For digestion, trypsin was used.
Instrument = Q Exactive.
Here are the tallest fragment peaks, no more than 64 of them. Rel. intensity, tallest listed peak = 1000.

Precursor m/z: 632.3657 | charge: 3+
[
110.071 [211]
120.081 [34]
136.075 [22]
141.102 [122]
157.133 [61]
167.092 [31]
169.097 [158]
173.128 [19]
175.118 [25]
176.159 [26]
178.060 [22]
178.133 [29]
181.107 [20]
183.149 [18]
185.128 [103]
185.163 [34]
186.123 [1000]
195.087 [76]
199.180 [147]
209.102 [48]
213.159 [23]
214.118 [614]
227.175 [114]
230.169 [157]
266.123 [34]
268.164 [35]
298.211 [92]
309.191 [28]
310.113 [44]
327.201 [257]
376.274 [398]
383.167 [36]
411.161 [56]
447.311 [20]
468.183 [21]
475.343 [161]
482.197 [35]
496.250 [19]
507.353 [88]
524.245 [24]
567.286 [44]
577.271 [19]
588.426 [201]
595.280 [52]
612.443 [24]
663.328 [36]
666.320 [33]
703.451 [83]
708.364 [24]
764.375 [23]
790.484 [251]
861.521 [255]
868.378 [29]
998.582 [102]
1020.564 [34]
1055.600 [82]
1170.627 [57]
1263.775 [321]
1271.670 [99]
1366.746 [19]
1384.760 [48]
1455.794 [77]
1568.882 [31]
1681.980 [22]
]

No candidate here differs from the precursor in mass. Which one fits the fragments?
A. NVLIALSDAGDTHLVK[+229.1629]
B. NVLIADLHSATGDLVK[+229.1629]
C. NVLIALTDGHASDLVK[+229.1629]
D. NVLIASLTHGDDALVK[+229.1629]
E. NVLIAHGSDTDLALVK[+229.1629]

Option C. b and y ions that find a matching peak: 11 for A, 11 for B, 15 for C, 9 for D and 9 for E.

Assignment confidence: confident
Fragment matches:
Imm-H	110.071
internal IA-CO	157.133
internal GH-CO	167.092
internal HA-CO	181.107
internal IA	185.128
internal VL-CO	185.163
a2	186.123
internal GH	195.087
internal LI-CO	199.180
internal HA	209.102
internal VL	213.159
b2	214.118
internal LI	227.175
cleaved tag	230.169
internal GHA	266.123
internal LIA	298.211
b3-H2O	309.191
internal DGH	310.113
b3	327.201
y1	376.274
internal TDGH	411.161
y2	475.343
y3	588.426
y4	703.451
y5	790.484
y6	861.521
y7	998.582
y8	1055.600
y9	1170.627
y10	1271.670
y11-H2O	1366.746
y11	1384.760
y12	1455.794
y13	1568.882